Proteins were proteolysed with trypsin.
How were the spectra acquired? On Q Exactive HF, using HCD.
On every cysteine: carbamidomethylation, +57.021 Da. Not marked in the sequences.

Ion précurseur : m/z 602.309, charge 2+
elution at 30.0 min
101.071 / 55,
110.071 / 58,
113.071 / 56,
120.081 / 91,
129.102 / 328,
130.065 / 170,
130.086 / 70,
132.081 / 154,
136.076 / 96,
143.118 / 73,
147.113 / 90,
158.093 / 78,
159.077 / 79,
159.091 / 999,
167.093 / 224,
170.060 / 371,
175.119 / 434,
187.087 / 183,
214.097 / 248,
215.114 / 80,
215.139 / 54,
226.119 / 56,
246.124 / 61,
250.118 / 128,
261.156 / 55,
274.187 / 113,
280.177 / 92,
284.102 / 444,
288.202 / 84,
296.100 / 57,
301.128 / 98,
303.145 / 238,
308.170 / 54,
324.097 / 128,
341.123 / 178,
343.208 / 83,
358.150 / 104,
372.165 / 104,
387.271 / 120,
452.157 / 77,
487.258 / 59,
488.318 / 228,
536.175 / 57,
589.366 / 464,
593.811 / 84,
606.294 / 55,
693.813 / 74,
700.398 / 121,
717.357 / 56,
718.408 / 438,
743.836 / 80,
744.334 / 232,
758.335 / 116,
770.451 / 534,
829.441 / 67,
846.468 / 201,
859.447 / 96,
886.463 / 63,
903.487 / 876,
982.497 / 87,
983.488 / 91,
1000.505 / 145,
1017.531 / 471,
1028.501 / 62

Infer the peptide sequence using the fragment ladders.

With a charge of 2+, the precursor at m/z 602.309 amounts to 1202.603 Da as a neutral molecule.

y ladder (C-terminus first), start = water + proton (19.018):
y1 175.119: +156.101 = R
y2 274.187: +99.068 = V
y3 387.271: +113.084 = L/I
y4 488.318: +101.047 = T
y5 589.366: +101.048 = T
y6 718.408: +129.042 = E
y7 846.468: +128.060 = Q
y8 903.487: +57.019 = G
y9 1017.531: +114.044 = N
Subtract the last y ion from the whole peptide (MH+): 186.08 = W

b ladder, read from the N-terminal end, beginning with a proton (1.007):
b2 301.128: +300.121 = a gap that fits H + Y, or N + W (order open)
b3 358.150: +57.022 = G

Calculated mass 1202.604 Da; matched peptide WNGQETTLVR. The masses do not tell L from I, so that choice is not read from the ladders.

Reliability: 99%
Fragment annotation:
ion	m/z
imm. W	159.091
y8+	903.487
y9+	1017.531
y5+	589.366
b2-NH3+	284.102
y6+	718.408
y1+	175.119
y4+	488.318
y7+	846.468
b3-NH3+	341.123
y9-NH3+	1000.505
y6-H2O+	700.398
y3+	387.271
y2+	274.187
b3+	358.150
b2+	301.128
y1-NH3+	158.093
y7-NH3+	829.441
y8-NH3+	886.463
imm. Q	101.071
internal TL	215.139